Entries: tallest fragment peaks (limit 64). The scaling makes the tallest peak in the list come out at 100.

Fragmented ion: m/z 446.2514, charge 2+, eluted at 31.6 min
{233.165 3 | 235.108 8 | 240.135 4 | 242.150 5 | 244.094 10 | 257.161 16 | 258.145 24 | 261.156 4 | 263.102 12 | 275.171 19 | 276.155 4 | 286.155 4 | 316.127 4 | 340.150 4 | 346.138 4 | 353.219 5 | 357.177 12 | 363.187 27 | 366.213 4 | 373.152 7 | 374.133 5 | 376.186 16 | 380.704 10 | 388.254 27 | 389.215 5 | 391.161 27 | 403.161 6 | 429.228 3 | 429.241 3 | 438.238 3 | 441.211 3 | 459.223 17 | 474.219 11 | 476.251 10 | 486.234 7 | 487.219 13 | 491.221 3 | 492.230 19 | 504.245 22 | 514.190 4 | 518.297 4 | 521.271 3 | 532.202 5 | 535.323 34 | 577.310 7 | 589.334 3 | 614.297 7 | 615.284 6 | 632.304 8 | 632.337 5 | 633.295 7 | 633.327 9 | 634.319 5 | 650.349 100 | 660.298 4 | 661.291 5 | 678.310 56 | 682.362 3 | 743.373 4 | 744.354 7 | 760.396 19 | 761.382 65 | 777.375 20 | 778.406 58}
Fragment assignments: [(650.349, "y5+"), (761.382, "y6-NH3+"), (778.406, "y6+"), (535.323, "y4+"), (391.161, "int QDF"), (388.254, "y3+"), (258.145, "y2-NH3+"), (504.245, "b4+"), (760.396, "y6-H2O+"), (275.171, "y2+"), (376.186, "int DFI"), (257.161, "y2-H2O+"), (487.219, "b4-NH3+"), (357.177, "b3+"), (263.102, "int DF"), (476.251, "a4+"), (380.704, "y6-H2O++"), (244.094, "int QD"), (633.327, "y5-NH3+"), (235.108, "int DF-CO"), (486.234, "b4-H2O+"), (389.215, "int FIQ"), (242.150, "b2+"), (632.337, "y5-H2O+"), (518.297, "y4-NH3+"), (340.150, "b3-NH3+")]
Best match: LQDFIQK
Confidence in the match: 99%
PTMs: none; Formula: C41H66N10O12; Theoretical neutral mass: 890.4862 Da; Precursor error: +2.3 ppm; Bonds covered: 5 of 6; Precursor neutral mass: 890.488 Da; Stretches of unproven order: Q6-K7
Looks chimeric with: LVWESEK (2+, m/z 445.73): y2+ 276.155, y3+ 363.187, y4+ 492.230, y5+ 678.310, b6+ 744.354, y6+ 777.375

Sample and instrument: Sample organism: Phocaeicola dorei CL02T00C15. Recorded for this sample: strain: CL02T00C15; medium: SAB+ broth. Digestion of the proteins employed trypsin. The mass spectrometer was timsTOF Pro.